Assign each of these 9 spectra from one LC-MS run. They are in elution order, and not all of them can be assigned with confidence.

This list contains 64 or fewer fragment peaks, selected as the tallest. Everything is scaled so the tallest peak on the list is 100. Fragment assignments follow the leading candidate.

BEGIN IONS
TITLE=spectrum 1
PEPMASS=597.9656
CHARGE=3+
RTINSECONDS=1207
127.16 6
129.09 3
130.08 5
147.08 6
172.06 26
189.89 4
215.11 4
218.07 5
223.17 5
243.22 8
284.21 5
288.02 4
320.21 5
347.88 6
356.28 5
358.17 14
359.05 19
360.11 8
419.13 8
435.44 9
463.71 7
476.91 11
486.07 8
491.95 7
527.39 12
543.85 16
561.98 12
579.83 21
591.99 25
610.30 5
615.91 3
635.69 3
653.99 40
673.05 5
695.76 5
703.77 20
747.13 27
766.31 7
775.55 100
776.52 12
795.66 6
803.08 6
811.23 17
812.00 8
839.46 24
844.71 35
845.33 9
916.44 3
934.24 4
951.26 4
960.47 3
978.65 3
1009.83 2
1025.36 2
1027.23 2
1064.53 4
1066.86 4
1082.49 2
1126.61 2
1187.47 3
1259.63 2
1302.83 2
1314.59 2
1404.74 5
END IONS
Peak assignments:
m/z 147.08: y1
m/z 218.07: y2
m/z 561.98: y6
m/z 610.30: y12 2+
m/z 653.99: y13 2+
m/z 703.77: y14 2+
m/z 747.13: y15 2+
m/z 775.55: y16 2+
m/z 811.23: y17 2+
m/z 839.46: y18 2+
m/z 172.06: b2
m/z 243.22: b3
m/z 486.07: b6
m/z 615.91: b13 2+
m/z 129.09: y1-H2O
m/z 130.08: y1-NH3
m/z 1025.36: b11-NH3
m/z 215.11: a3
m/z 359.05: a5
m/z 591.99: parent-H2O 3+
Ranked matches: {"NGAGSVSRPSESTGSVTAK": "secure"}
Species: Danio rerio

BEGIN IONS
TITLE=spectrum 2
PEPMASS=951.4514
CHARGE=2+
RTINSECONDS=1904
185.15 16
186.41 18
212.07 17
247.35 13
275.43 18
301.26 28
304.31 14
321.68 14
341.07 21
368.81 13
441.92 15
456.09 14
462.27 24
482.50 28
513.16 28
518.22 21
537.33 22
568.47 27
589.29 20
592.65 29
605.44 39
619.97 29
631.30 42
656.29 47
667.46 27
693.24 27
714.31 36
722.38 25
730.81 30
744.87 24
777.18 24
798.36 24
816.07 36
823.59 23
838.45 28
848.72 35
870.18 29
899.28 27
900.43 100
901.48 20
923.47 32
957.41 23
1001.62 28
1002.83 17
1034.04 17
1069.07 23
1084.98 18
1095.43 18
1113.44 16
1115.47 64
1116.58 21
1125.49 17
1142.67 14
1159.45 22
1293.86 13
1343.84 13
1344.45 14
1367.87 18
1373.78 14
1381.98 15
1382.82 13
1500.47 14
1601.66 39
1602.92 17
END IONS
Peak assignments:
m/z 518.22: y4
m/z 631.30: y5
m/z 900.43: y8
m/z 1115.47: y10
m/z 1601.66: y14
m/z 301.26: b3
m/z 185.15: b2-NH3
m/z 513.16: b5-NH3
m/z 901.48: y8 isotope
m/z 1116.58: y10 isotope
Ranked matches: {"NSVTQQENTGPDINTQR": "probable"}
Species: Danio rerio

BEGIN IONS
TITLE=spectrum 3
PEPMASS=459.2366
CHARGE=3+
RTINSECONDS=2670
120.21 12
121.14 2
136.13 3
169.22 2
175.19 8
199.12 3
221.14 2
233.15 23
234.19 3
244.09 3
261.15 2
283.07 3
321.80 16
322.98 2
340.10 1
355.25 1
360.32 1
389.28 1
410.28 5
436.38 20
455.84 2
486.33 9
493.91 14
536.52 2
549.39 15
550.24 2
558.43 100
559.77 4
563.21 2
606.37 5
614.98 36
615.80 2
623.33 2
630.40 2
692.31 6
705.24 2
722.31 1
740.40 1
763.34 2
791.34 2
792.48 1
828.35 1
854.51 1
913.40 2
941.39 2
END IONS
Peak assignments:
m/z 175.19: y1
m/z 486.33: y4
m/z 321.80: y5 2+
m/z 436.38: y7 2+
m/z 493.91: y8 2+
m/z 558.43: y9 2+
m/z 614.98: y10 2+
m/z 410.28: y10 3+
m/z 261.15: b2
m/z 549.39: y9-H2O 2+
m/z 233.15: a2
m/z 120.21: Imm-F
Ranked matches: {"FIEDNDRPTLR": "secure"}
Species: Danio rerio

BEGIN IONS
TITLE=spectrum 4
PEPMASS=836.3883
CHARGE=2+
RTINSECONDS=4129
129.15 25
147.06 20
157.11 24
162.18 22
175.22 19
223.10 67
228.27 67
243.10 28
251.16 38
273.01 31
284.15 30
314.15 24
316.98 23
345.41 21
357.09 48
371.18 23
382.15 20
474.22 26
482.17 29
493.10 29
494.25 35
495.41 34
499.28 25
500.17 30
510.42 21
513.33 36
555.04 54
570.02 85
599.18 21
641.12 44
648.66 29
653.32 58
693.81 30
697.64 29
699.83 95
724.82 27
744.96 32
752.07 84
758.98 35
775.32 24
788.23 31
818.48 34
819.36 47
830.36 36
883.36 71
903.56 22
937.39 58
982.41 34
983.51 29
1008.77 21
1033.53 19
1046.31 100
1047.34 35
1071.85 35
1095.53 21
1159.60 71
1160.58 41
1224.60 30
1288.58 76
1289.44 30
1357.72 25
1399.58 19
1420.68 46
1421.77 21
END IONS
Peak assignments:
m/z 147.06: y1
m/z 510.42: y4
m/z 641.12: y5
m/z 883.36: y7
m/z 1046.31: y8
m/z 1159.60: y9
m/z 1288.58: y10
m/z 157.11: b2
m/z 513.33: b5
m/z 903.56: b8
m/z 493.10: y4-NH3
m/z 1399.58: y11-NH3
m/z 228.27: a3
m/z 129.15: a2 or y1-H2O
m/z 1047.34: y8 isotope
m/z 1160.58: y9 isotope
m/z 1289.44: y10 isotope
Ranked matches: {"GVVQELYNQMSM(+15.99)EK": "favoured", "GVVQELYNQM(+15.99)SMEK": "outside chance"}
The doubt is over which residue is modified.
Species: Danio rerio

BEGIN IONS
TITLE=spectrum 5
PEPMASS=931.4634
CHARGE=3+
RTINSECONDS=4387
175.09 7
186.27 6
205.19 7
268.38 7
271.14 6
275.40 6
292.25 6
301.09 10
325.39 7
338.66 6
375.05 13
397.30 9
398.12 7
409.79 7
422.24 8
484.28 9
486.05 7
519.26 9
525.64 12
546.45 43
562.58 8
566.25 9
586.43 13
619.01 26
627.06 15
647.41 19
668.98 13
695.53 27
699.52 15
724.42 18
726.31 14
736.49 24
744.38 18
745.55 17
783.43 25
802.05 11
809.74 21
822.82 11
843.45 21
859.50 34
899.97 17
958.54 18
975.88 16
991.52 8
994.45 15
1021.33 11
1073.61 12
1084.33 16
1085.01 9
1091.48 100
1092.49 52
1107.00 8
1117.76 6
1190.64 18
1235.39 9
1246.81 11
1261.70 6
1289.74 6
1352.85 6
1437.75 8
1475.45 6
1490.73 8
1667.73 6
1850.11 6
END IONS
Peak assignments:
m/z 566.25: y5
m/z 695.53: y6
m/z 994.45: y9
m/z 1091.48: y10
m/z 546.45: y10 2+
m/z 1190.64: y11
m/z 1246.81: y22 2+
m/z 301.09: b3
m/z 744.38: b7
m/z 843.45: b8
m/z 422.24: b8 2+
m/z 802.05: b14 2+
m/z 899.97: b16 2+
m/z 292.25: y2-H2O
m/z 397.30: b4-H2O
m/z 484.28: b5-H2O
m/z 726.31: b7-H2O
m/z 736.49: b13-H2O 2+
m/z 186.27: a2
m/z 1092.49: y10 isotope
Ranked matches: {"VNSNSQNVPKEEYIVPGLEEGAQYK": "probable"}
Species: Danio rerio

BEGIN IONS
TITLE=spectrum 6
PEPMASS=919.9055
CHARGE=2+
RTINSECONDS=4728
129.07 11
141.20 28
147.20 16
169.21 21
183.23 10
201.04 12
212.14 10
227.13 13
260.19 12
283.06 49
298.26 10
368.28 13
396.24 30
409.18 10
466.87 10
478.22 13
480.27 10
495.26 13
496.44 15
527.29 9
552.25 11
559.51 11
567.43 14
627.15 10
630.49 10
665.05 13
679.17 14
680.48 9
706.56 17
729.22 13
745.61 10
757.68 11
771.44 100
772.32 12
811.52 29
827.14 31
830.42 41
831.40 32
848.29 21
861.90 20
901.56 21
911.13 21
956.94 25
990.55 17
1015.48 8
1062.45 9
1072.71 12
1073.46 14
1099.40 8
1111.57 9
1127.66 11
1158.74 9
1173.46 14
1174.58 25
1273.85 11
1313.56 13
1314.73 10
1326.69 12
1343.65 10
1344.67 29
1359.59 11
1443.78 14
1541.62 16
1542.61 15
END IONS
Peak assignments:
m/z 147.20: y1
m/z 409.18: y3
m/z 480.27: y4
m/z 680.48: y6
m/z 990.55: y8
m/z 1127.66: y9
m/z 1313.56: y11
m/z 1541.62: y13
m/z 771.44: y13 2+
m/z 169.21: b2
m/z 298.26: b3
m/z 1359.59: b12
m/z 827.14: y14-H2O 2+
m/z 141.20: a2
m/z 911.13: parent-H2O 2+
m/z 1314.73: y11 isotope
m/z 1542.61: y13 isotope
Ranked matches: {"APEPMGEHYFAEAFDK": "secure"}
Species: Danio rerio

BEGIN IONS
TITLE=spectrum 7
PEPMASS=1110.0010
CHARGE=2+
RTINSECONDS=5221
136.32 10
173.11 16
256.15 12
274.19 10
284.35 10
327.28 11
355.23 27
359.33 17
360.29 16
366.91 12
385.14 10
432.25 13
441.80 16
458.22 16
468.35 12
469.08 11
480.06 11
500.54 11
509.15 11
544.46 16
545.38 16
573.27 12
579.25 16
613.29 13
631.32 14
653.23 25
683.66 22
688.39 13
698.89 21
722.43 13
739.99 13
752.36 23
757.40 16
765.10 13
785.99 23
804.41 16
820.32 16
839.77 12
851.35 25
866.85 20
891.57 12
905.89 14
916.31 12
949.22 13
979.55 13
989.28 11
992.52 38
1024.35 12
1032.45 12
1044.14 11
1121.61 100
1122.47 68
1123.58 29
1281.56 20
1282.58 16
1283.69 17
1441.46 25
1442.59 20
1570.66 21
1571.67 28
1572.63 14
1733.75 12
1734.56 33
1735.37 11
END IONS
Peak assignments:
m/z 544.46: y5
m/z 804.41: y7
m/z 1024.35: y9
m/z 1121.61: y10
m/z 1281.56: y11
m/z 1441.46: y12
m/z 1570.66: y13
m/z 785.99: y13 2+
m/z 1733.75: y14
m/z 173.11: b2
m/z 274.19: b3
m/z 256.15: b3-H2O
m/z 355.23: b4-H2O
m/z 468.35: b5-H2O
m/z 631.32: b6-H2O
m/z 458.22: a5
m/z 136.32: Imm-Y
m/z 1122.47: y10 isotope
m/z 1282.58: y11 isotope
m/z 1442.59: y12 isotope
Ranked matches: {"TATVLYEC(+57.02)C(+57.02)PGYMELAGQR": "secure"}
Species: Danio rerio

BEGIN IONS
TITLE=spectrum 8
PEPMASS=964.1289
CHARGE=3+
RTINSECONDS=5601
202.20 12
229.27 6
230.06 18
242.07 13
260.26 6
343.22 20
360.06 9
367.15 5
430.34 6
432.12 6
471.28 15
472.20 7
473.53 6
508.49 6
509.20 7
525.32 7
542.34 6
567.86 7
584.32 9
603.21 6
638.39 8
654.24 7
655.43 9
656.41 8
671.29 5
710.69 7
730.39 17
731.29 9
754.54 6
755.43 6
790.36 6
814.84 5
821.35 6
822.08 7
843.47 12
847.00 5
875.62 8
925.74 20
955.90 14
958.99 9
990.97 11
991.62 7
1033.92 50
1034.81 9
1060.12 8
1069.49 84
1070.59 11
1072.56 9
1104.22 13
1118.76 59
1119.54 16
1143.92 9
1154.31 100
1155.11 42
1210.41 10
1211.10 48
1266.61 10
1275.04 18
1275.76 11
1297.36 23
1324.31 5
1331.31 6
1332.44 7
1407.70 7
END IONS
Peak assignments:
m/z 260.26: y2
m/z 430.34: y4
m/z 875.62: y7
m/z 925.74: y16 2+
m/z 1033.92: y18 2+
m/z 1069.49: y19 2+
m/z 1118.76: y20 2+
m/z 1154.31: y21 2+
m/z 1210.41: y22 2+
m/z 1275.04: y23 2+
m/z 1331.31: y24 2+
m/z 230.06: b2
m/z 343.22: b3
m/z 471.28: b4
m/z 584.32: b5
m/z 655.43: b6
m/z 754.54: b7
m/z 542.34: y5-NH3
m/z 1060.12: y19-H2O 2+
m/z 638.39: b6-NH3
m/z 202.20: a2
Ranked matches: {"NDLQLAVASESENLSDAEERC(+57.02)EGLIK": "secure"}

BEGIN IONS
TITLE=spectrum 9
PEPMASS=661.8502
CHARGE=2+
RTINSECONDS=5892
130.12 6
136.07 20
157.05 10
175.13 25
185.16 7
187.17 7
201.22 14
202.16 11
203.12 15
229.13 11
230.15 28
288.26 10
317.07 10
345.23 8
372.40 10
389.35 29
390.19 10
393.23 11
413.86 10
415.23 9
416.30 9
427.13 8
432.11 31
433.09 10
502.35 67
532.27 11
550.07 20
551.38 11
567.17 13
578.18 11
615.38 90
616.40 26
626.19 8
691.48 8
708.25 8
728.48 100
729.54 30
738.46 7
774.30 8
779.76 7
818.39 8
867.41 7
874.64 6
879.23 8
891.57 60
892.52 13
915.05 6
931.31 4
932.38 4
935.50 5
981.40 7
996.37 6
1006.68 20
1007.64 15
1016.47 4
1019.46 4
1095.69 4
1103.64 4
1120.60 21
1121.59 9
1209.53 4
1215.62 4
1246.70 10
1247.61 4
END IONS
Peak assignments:
m/z 175.13: y1
m/z 288.26: y2
m/z 389.35: y3
m/z 502.35: y4
m/z 615.38: y5
m/z 728.48: y6
m/z 891.57: y7
m/z 1006.68: y8
m/z 1120.60: y9
m/z 203.12: b2
m/z 317.07: b3
m/z 432.11: b4
m/z 708.25: b6
m/z 157.05: y1-H2O
m/z 874.64: y7-NH3
m/z 1103.64: y9-NH3
m/z 185.16: b2-H2O
m/z 415.23: b4-NH3
m/z 578.18: b5-NH3
m/z 567.17: a5
m/z 136.07: Imm-Y
m/z 390.19: y3 isotope
m/z 433.09: b4 isotope
m/z 616.40: y5 isotope
m/z 729.54: y6 isotope
m/z 892.52: y7 isotope
m/z 1007.64: y8 isotope
m/z 1121.59: y9 isotope
Ranked matches: {"SDNDYLILTLR": "secure"}
Species: Danio rerio

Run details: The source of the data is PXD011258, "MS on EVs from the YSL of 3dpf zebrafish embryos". Sample origin: Danio rerio. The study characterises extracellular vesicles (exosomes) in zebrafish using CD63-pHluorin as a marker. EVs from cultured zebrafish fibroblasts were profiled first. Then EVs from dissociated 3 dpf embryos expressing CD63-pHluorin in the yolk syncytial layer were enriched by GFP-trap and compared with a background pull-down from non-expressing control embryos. Experimental condition: material: extracellular vesicles. Digestion: trypsin. Measured on LTQ Orbitrap (HCD). The fragment scans are low resolution (about ±0.5 m/z).